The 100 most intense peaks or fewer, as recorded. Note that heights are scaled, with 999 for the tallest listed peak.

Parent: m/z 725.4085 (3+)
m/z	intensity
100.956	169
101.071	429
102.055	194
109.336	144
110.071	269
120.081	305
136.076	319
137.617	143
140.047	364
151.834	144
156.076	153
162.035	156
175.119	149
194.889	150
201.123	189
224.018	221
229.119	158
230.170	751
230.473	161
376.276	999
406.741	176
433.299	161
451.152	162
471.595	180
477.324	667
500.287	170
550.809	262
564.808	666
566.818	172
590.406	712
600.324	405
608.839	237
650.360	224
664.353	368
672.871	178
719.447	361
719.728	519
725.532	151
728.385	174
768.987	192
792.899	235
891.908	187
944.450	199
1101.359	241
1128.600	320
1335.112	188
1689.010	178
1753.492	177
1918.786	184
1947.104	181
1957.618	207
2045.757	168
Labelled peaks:
376.276 → y1 +K(tmt)
477.324 → y2 +T
590.406 → y3 +L
719.447 → y4 +E
500.287 → b6 2+
1128.600 → b7 +Q(deam)
564.808 → b7 2+
600.324 → b8 2+ +A
664.353 → b9 2+ +Q
728.385 → b10 2+ +Q
792.899 → b11 2+ +E
719.728 → p-NH3 3+
101.071 → Q immonium
102.055 → E immonium
230.170 → tag ion
Candidates, best first:
1. (tmt)-LREELEQ(deam)AQQELTK(tmt) (prob. 99%)
Elemental formula: C88[13C]8H162N22[15N]2O32; Matched intensity: 49%; Source protein: Leucine zipper transcription factor-like protein 1 (NEMVEDRAFT_v1g91032, A7RRK9); Residues: 253-266; Measured neutral mass: 2173.204 Da

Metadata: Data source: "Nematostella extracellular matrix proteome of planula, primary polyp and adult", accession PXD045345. The sample analysed here came from Nematostella vectensis. The sample: material: decellularized mesoglea (extracellular matrix). Proteolysis was carried out with trypsin. The instrument used was Q Exactive.